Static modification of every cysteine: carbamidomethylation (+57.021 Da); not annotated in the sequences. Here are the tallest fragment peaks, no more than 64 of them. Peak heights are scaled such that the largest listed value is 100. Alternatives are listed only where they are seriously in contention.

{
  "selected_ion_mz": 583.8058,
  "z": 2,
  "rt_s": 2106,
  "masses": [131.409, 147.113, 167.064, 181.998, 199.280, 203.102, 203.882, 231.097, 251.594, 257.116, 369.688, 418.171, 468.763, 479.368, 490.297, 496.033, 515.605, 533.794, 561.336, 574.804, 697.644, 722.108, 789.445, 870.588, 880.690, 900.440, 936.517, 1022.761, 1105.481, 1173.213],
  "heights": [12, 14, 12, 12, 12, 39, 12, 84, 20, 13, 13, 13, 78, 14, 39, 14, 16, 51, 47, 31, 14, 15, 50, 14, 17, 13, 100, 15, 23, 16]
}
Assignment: TEFK(+100.02)AGSAKK (firm, 99%)
Monoisotopic mass: 1165.5979 Da
Mass error: -0.7 ppm
Cleavages seen: 5 of 9
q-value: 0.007
Protein match: Cytochrome c isoform 1 (CYC1, P00044)
Protein positions: 2-11
Protein's organism: Saccharomyces cerevisiae
Neutral mass: 1165.597 Da
Order not fixed by the main ion series: T1-E2, G6-K9
Marked peaks: 936.517: y8, 231.097: b2, 468.763: y8 2+, 789.445: y7, 561.336: y6, 203.102: a2, 490.297: y5, 574.804: prec-H2O 2+, 147.113: y1

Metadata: This one is from Saccharomyces cerevisiae. The study maps lysine succinylation of proteins in purified mitochondria of Saccharomyces cerevisiae. Mitoplasts from wild type and an LSC1 deletion strain (succinyl-CoA ligase subunit) were analysed in biological triplicates, with anti-succinyllysine enrichment and a protein background aliquot. Experimental condition: material: mitochondria (mitoplasts); genotype: wild type; extract: anti-succinyllysine enrichment. Digestion of the proteins employed trypsin. Spectra from LTQ Orbitrap Elite, fragmentation method HCD.